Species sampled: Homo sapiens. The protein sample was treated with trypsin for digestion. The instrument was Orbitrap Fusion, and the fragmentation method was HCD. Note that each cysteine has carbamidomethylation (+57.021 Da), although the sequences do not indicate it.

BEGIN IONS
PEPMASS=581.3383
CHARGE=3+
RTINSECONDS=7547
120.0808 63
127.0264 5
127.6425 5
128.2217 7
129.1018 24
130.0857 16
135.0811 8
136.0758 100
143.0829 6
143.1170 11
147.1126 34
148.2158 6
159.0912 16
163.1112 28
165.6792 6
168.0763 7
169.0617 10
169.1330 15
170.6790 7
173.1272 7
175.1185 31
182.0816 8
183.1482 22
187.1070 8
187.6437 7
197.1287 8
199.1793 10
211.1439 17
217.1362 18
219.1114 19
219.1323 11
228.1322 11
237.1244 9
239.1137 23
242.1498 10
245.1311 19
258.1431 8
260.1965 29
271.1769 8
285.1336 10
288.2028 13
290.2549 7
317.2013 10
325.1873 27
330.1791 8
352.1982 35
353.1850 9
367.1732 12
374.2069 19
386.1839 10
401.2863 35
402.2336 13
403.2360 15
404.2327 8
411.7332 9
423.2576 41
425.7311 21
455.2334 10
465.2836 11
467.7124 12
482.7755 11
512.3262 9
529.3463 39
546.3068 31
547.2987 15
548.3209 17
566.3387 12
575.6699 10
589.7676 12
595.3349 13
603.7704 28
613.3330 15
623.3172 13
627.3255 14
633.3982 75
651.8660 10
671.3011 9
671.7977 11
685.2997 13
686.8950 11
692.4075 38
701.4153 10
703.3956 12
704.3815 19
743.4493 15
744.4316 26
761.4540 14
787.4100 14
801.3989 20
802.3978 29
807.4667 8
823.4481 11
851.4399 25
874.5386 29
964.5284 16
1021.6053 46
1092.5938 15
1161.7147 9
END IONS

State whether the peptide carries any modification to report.
No modifications to list.

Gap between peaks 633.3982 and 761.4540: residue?
The gap comes to 128.0558. The residue that fits is glutamine (Q), residue mass 128.0586.

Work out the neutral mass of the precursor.
In daltons, 1740.993, from (m/z − 1.00728) × 3.

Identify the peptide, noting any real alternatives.
QGALLTHFLQPIYLK
Posterior probability: 99%

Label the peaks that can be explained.
147.1126  y1+ +K
260.1965  y2+ +L
423.2576  y3+ +Y
633.3982  y5+ +PI
317.2013  y5++
761.4540  y6+ +Q
874.5386  y7+ +L
1021.6053  y8+ +F
686.8950  y11++ +LTH
743.4493  y12++ +L
807.4667  y14++ +GA
129.1018  y1-H2O+
130.0857  y1-NH3+
744.4316  y6-NH3+
168.0763  b2-H2O+
169.0617  b2-NH3+
239.1137  b3-H2O+
352.1982  b4-H2O+
353.1850  b4-NH3+
465.2836  b5-H2O+
851.4399  b8-NH3+
425.7311  b8-H2O++
964.5284  b9-NH3+
546.3068  b10-H2O++
651.8660  b12-NH3++
183.1482  int. PI-CO
211.1439  int. PI
242.1498  int. LQ
285.1336  int. HF
374.2069  int. PIY
386.1839  int. THF
120.0808  immonium F
136.0758  immonium Y

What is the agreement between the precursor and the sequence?
Calc. m/z 581.3382, error +0.2 ppm.

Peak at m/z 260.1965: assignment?
m/z 260.1965 is due to y2+, that is, the last 2 residues (LK), charge 1+.